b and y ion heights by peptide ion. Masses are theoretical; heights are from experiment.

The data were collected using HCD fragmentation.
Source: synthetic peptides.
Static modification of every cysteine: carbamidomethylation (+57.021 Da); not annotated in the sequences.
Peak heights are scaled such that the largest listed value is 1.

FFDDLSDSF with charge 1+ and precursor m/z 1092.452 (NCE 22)
[927.3730, 1.00] = b8
[840.3410, 0.95] = b7
[798.3152, 0.15] = y7
[725.3141, 0.50] = b6
[638.2820, 0.86] = b5
[568.2613, 0.15] = y5
[525.1980, 0.46] = b4

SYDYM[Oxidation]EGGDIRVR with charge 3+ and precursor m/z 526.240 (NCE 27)
[745.3406, 0.04] = y12^2+
[663.8090, 1.00] = y11^2+
[606.2955, 0.27] = y10^2+
[543.3726, 0.03] = y4
[524.7639, 0.19] = y9^2+
[451.2462, 0.06] = y8^2+
[386.7249, 0.04] = y7^2+
[366.1296, 0.09] = b3
[272.1899, 0.08] = y4^2+
[251.1026, 0.15] = b2
[175.1190, 0.07] = y1

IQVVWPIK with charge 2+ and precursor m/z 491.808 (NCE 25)
[869.5244, 0.18] = y7
[836.5029, 0.01] = b7
[741.4658, 1.00] = y6
[723.4188, 0.01] = b6
[642.3973, 0.23] = y5
[626.3661, 0.02] = b5
[543.3289, 0.14] = y4
[440.2867, 0.03] = b4
[435.2658, 0.08] = y7^2+
[357.2496, 0.22] = y3
[341.2183, 0.11] = b3
[321.7023, 0.01] = y5^2+
[260.1969, 0.01] = y2
[242.1499, 0.52] = b2
[147.1128, 0.04] = y1

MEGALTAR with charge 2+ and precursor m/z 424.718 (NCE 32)
[717.3890, 0.47] = y7
[588.3464, 1.00] = y6
[531.3250, 0.06] = y5
[460.2878, 0.14] = y4
[389.1489, 0.01] = b4
[347.2037, 0.12] = y3
[318.1118, 0.07] = b3
[261.0904, 0.13] = b2
[246.1561, 0.03] = y2
[230.6475, 0.01] = y4^2+
[175.1190, 0.10] = y1

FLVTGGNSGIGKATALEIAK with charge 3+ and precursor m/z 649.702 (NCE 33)
[1486.8224, 0.01] = y16
[1372.7794, 0.01] = y14
[1258.7366, 0.04] = y13
[1171.7045, 0.06] = y12
[1114.6830, 0.02] = y11
[1001.5990, 0.19] = y10
[944.5775, 0.03] = y9
[900.5149, 0.04] = y19^2+
[843.9729, 0.48] = y18^2+
[816.4825, 0.12] = y8
[794.4387, 0.73] = y17^2+
[745.4454, 0.08] = y7
[744.4145, 0.27] = b16^2+
[743.9149, 0.42] = y16^2+
[715.4041, 0.10] = y15^2+
[686.8934, 0.03] = y14^2+
[644.3978, 0.04] = y6
[629.8719, 0.05] = y13^2+
[586.3559, 0.02] = y12^2+
[573.3607, 0.04] = y5
[518.2973, 0.01] = b5
[501.3031, 0.02] = y10^2+
[461.2758, 0.04] = b4
[460.2766, 0.08] = y4
[360.2282, 0.08] = b3
[331.2340, 0.15] = y3
[261.1598, 1.00] = b2
[218.1499, 0.27] = y2
[147.1128, 0.14] = y1

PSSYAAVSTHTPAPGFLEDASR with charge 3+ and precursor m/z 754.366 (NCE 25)
[1270.6062, 0.18] = b13
[1260.6219, 0.15] = y12
[1159.5742, 1.00] = y11
[1102.5164, 0.19] = b11
[1082.5189, 0.66] = y21^2+
[1062.5215, 0.07] = y10
[1039.0029, 0.82] = y20^2+
[1001.4687, 0.07] = b10
[995.4869, 0.26] = y19^2+
[991.4843, 0.57] = y9
[913.9552, 0.53] = y18^2+
[894.4316, 0.08] = y8
[878.4366, 0.55] = y17^2+
[842.9201, 0.41] = b17^2+
[842.9181, 0.41] = y16^2+
[793.3839, 0.36] = y15^2+
[786.3781, 0.07] = b16^2+
[749.8679, 0.11] = y14^2+
[712.8439, 0.03] = b15^2+
[699.3441, 0.08] = y13^2+
[690.3417, 0.15] = y6
[684.3331, 0.03] = b14^2+
[676.3301, 0.12] = b7
[635.8068, 0.35] = b13^2+
[630.8146, 0.14] = y12^2+
[580.2908, 0.34] = y11^2+
[577.2617, 0.26] = b6
[577.2576, 0.26] = y5
[551.7618, 0.91] = b11^2+
[506.2245, 0.18] = b5
[501.2380, 0.23] = b10^2+
[496.2458, 0.70] = y9^2+
[448.2150, 0.03] = y4
[435.1874, 0.12] = b4
[333.1881, 0.09] = y3
[272.1241, 0.11] = b3
[185.0921, 0.31] = b2
[175.1190, 0.02] = y1

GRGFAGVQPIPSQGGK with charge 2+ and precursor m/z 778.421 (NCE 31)
[1409.7284, 0.02] = b15
[1352.7069, 0.04] = b14
[1342.7114, 0.01] = y14
[1295.6855, 0.08] = b13
[1167.6270, 0.06] = b12
[1138.6215, 0.01] = y12
[1080.5948, 0.01] = b11
[1067.5844, 0.03] = y11
[983.5421, 0.81] = b10
[911.4945, 0.03] = y9
[870.4581, 0.03] = b9
[783.4359, 0.26] = y8
[773.4053, 0.41] = b8
[705.3679, 0.01] = b15^2+
[686.3832, 0.01] = y7
[676.8571, 0.01] = b14^2+
[645.3467, 0.11] = b7
[573.2991, 1.00] = y6
[546.2783, 0.01] = b6
[492.2747, 0.02] = b10^2+
[489.2568, 0.03] = b5
[476.2463, 0.04] = y5
[435.7327, 0.04] = b9^2+
[418.2197, 0.02] = b4
[389.2143, 0.06] = y4
[387.2063, 0.03] = b8^2+
[261.1557, 0.16] = y3
[214.1299, 0.03] = b2
[204.1343, 0.06] = y2
[147.1128, 0.03] = y1

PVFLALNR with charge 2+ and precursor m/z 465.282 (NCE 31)
[832.5040, 0.24] = y7
[733.4355, 1.00] = y6
[586.3671, 0.27] = y5
[528.3181, 0.01] = b5
[473.2831, 0.24] = y4
[457.2809, 0.02] = b4
[402.2459, 0.06] = y3
[367.2214, 0.01] = y6^2+
[344.1969, 0.12] = b3
[289.1619, 0.02] = y2
[197.1284, 0.33] = b2
[175.1190, 0.04] = y1

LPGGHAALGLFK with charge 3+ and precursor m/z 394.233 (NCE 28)
[774.4257, 0.20] = b9
[604.3202, 0.11] = b7
[577.3708, 0.12] = y5
[534.3035, 1.00] = y11^2+
[485.7771, 0.31] = y10^2+
[464.2867, 0.15] = y4
[428.7556, 0.17] = y8^2+
[387.7165, 0.11] = b9^2+
[294.1812, 0.15] = y2
[267.1452, 0.08] = b6^2+
[231.6266, 0.09] = b5^2+
[211.1441, 0.13] = b2
[147.1128, 0.43] = y1